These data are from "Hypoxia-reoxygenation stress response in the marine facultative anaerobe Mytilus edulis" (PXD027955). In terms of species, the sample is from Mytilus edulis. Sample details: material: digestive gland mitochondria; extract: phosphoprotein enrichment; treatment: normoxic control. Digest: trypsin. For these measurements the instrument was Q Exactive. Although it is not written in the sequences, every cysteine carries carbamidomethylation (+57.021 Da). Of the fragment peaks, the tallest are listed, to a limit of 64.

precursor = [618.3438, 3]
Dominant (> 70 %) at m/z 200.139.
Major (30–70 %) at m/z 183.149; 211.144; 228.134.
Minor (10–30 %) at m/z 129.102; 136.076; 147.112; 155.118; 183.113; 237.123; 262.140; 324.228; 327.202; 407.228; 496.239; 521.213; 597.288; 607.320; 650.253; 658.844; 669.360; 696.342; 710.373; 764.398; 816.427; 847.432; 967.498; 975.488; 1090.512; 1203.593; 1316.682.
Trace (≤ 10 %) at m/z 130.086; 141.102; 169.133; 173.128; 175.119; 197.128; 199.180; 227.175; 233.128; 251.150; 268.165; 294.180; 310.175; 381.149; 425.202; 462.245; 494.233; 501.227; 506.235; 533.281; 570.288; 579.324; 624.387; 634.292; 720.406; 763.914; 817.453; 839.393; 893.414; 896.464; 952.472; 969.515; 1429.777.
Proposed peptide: NIVPILLDQHITAYDK
Est. probability: 0.99
Not ruled out: n/a
Modified residues: none
Elemental formula: C85H137N21O25
Precursor error: +0.1 ppm
Intensity explained: 65%
Cleavages seen: 14 of 15
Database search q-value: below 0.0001
Explained peaks: 200.139: a2, 228.134: b2, 183.149: internal-PI-CO, 211.144: internal-PI, 136.076: immonium Y, 597.288: y5, 324.228: internal-PIL, 407.228: b4-NH3, 1203.593: y10, 1090.512: y9, 1316.682: y11, 262.140: y2, 658.844: y11^2, 129.102: y1-H2O, 710.373: y6, 847.432: y7, 147.112: y1, 496.239: y4, 975.488: y8, 327.202: b3, 425.202: y3, 763.914: y13^2, 199.180: internal-IL-CO, 310.175: b3-NH3, 197.128: internal-VP, 130.086: y1-NH3, 494.233: internal-LDQH, 169.133: internal-VP-CO, 227.175: internal-IL, 1429.777: y12, 251.150: internal-HI, 381.149: internal-DQH